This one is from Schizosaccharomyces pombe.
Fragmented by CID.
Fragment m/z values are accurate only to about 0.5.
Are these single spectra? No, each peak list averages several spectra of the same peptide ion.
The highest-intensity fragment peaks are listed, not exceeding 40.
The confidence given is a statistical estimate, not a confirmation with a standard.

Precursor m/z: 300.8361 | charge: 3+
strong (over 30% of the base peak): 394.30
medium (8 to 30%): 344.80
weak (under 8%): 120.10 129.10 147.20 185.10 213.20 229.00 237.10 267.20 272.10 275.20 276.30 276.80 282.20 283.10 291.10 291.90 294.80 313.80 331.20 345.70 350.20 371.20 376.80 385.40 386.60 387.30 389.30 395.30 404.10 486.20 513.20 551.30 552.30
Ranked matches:
1) IVHFEGAK (confidence 0.99)
Molecular formula: C42H65N11O11
Calculated monoisotopic mass: 899.4865 Da
Matched intensity: 75%
Backbone bonds with an ion: 4 of 7
Protein: Oxalate--CoA ligase (pcs60, O74976)
Location: 141-148
Organism: Schizosaccharomyces pombe
Assigned peaks:
| m/z | ion |
|---|---|
| 275.20 | y3 |
| 551.30 | y5 |
| 276.30 | y5²⁺ |
| 344.80 | y6²⁺ |
| 394.30 | y7²⁺ |
| 350.20 | b3 |
| 313.80 | b5²⁺ |
| 185.10 | a2 |
| 552.30 | y5 13C |